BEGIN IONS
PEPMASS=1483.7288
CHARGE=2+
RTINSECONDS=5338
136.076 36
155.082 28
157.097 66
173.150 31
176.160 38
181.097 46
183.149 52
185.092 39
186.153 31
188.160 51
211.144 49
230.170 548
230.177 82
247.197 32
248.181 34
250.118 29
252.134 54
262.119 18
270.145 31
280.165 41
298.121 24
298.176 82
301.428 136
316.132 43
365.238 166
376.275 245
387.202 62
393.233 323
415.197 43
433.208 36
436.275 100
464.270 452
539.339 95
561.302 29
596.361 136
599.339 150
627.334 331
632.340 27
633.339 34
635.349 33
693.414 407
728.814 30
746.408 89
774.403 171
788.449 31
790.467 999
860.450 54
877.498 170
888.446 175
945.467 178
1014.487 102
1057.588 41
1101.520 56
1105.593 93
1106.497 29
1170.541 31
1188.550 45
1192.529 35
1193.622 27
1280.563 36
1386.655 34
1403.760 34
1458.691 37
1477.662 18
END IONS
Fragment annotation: y1 = 376.275; y2 = 539.339; y3 = 596.361; y4 = 693.414; y5 = 790.467; y6 = 877.498; b1 = 393.233; b2 = 464.270; b3 = 627.334; b4 = 774.403; b5 = 888.446; b6 = 945.467; b8 = 1192.529; b11 = 1477.662; y8-CH4SO = 1057.588; a1 = 365.238; a2 = 436.275; a3 = 599.339; a4 = 746.408; a5 = 860.450; internal PG = 155.082; internal SP-CO = 157.097; internal PL-CO = 183.149; internal SP = 185.092; internal PL = 211.144; internal PPG = 252.134; internal FN = 262.119; internal PTA = 270.145; internal PLS-H2O = 280.165; internal PLS = 298.176; internal PPGY = 415.197; Y immonium = 136.076; cleaved tag = 230.170
First choice: [+229.1629]-YAYFNGC[+57.0215]SSPTAPLSPM[+15.9949]SPPGYK[+229.1629]
Posterior probability: 95%
Molecular formula: C129[13C]8H202N28[15N]2O39S2; Monoisotopic mass: 2965.4396 Da; Precursor mass error: +1.2 ppm; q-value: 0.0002; Protein: Gap junction alpha-1 protein (Gja1, P23242); Precursor neutral mass: 2965.443 Da

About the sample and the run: Biological source: Mus musculus. Conditions of this sample: run type: fraction series; material: hippocampus; time: 12 months of age; extract: RIPA-insoluble fraction (8 M urea, 2% SDS); tmt mix: wild type and N40K transgenic; fraction: 28. enzyme=trypsin. Instrument: Q Exactive HF, HCD.